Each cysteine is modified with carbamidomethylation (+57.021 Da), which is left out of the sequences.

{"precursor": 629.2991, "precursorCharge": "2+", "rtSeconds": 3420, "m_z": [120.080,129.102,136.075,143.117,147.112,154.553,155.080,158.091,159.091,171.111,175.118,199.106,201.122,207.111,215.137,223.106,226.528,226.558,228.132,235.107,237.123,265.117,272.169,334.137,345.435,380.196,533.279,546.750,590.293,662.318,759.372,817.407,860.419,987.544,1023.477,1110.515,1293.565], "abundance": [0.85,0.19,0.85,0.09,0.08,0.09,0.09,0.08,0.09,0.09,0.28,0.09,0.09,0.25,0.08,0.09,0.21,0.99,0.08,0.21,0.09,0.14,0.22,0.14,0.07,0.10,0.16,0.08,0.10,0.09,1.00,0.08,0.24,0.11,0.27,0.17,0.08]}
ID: FSYTPETWAR
Chance of being right: 99%
Other contenders: none close
Formula: C59H80N14O17; Bond coverage: 7 of 9; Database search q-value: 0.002; Neutral mass: 1256.584 Da; Residues the ladder does not order: T7-A9
Fragment ions:
* 120.080 = immonium F
* 136.075 = immonium Y
* 158.091 = y1-NH3
* 159.091 = immonium W
* 171.111 = int. TP-CO
* 175.118 = y1
* 199.106 = int. TP
* 207.111 = a2
* 235.107 = b2
* 237.123 = int. YT-CO
* 265.117 = int. YT
* 533.279 = y4
* 546.750 = y9-H2O^2
* 662.318 = y5
* 759.372 = y6
* 860.419 = y7
* 1023.477 = y8
* 1110.515 = y9

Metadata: Sample details: material: tomb wall material. Enzyme: trypsin. Fragmentation by HCD; spectra measured on Orbitrap Exploris 480.